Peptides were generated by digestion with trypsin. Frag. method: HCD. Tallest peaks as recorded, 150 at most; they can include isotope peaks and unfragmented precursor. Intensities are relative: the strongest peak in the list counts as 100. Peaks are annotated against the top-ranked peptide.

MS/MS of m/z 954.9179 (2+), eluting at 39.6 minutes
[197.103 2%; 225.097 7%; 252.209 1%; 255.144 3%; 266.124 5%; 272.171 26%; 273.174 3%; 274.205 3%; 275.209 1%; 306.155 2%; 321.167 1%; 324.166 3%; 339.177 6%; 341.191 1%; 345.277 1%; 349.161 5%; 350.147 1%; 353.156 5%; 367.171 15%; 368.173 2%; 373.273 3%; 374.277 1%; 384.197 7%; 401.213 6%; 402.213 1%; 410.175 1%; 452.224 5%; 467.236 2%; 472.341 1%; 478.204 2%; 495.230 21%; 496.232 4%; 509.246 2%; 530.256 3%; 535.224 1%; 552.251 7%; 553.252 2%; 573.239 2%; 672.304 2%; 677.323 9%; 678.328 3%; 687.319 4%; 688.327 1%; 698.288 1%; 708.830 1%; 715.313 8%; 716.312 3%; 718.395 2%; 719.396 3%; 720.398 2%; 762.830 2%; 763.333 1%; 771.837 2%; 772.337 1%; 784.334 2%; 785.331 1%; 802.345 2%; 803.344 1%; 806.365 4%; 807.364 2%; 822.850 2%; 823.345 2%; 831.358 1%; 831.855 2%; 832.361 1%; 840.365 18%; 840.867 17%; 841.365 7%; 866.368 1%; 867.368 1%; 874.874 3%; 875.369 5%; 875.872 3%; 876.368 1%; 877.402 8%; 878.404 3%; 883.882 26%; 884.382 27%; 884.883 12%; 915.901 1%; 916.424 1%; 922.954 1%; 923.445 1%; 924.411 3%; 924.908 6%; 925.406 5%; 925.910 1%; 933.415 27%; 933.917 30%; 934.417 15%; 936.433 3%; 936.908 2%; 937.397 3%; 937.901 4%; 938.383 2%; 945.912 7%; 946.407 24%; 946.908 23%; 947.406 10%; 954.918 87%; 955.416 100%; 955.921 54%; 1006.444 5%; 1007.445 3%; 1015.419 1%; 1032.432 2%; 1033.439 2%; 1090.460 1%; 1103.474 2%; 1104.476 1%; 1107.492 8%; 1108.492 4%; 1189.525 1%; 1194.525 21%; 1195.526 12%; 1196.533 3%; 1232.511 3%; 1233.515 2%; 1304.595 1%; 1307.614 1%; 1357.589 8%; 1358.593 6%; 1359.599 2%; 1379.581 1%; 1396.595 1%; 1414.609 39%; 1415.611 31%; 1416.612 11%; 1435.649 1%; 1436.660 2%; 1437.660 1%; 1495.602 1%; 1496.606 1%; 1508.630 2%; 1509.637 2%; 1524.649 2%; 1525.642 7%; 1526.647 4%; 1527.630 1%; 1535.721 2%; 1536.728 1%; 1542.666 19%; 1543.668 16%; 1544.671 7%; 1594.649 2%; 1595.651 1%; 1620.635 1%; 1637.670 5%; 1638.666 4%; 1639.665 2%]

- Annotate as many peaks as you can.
  y_2 (272.171) | y_3 (401.213) | y_4 (530.256) | y_5 (677.323) | y_6 (806.365) | y_7 (877.402) | y_8 (1006.444) | y_9 (1107.492) | y_10 (1194.525) | y_11 (1357.589) | y_12 (1414.609) | y_13 (1542.666) | y_13^2 (771.837) | y_14^2 (840.365) | y_15^2 (883.882) | b_3 (367.171) | b_4 (495.230) | b_5 (552.251) | b_6 (715.313) | b_7 (802.345) | b_9 (1032.432) | b_10 (1103.474) | b_11 (1232.511) | b_12 (1379.581) | b_13 (1508.630) | b_14 (1637.670) | y_2-17 (255.144) | y_9-17 (1090.460) | y_12-18 (1396.595) | y_13-18 (1524.649) | y_13-17 (1525.642) | y_13-18^2 (762.830) | y_14-18^2 (831.358) | y_14-17^2 (831.855) | y_15-18^2 (874.874) | y_15-17^2 (875.369) | b_3-18 (349.161) | b_4-17 (478.204) | b_5-17 (535.224) | b_6-17 (698.288) | b_7-18 (784.334) | b_14-17 (1620.635) | a_3 (339.177) | a_4 (467.236) | a_6 (687.319) | p-18^2 (945.912) | p-17^2 (946.407) | p^2 (954.918) | SH-28 internal (197.103) | SH internal (225.097) | HQ internal (266.124) | SHQ internal (353.156) | SHQG internal (410.175) | y_2 iso1 (273.174) | b_3 iso1 (368.173) | y_3 iso1 (402.213) | b_4 iso1 (496.232) | b_5 iso1 (553.252) | y_5 iso1 (678.328) | a_6 iso1 (688.327) | b_6 iso1 (716.312) | y_13-18^2 iso1 (763.333) | y_13^2 iso1 (772.337) | b_7-18 iso1 (785.331) | b_7 iso1 (803.344) | y_6 iso1 (807.364) | y_14-17^2 iso1 (832.361) | y_14^2 iso1 (840.867) | y_14^2 iso2 (841.365) | y_15-17^2 iso1 (875.872) | y_15-17^2 iso2 (876.368) | y_7 iso1 (878.404) | y_15^2 iso1 (884.382) | y_15^2 iso2 (884.883) | p-17^2 iso1 (946.908) | p-17^2 iso2 (947.406) | p^2 iso1 (955.416) | p^2 iso2 (955.921) | y_8 iso1 (1007.445) | b_9 iso1 (1033.439) | b_10 iso1 (1104.476) | y_9 iso1 (1108.492) | y_10 iso1 (1195.526) | y_10 iso2 (1196.533) | b_11 iso1 (1233.515) | y_11 iso1 (1358.593) | y_11 iso2 (1359.599) | y_12 iso1 (1415.611) | y_12 iso2 (1416.612) | b_13 iso1 (1509.637) | y_13-17 iso1 (1526.647) | y_13 iso1 (1543.668) | y_13 iso2 (1544.671) | b_14 iso1 (1638.666) | b_14 iso2 (1639.665)

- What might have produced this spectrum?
  (carb)-VSHQGYSTEAEFEEPR [confident, 99%]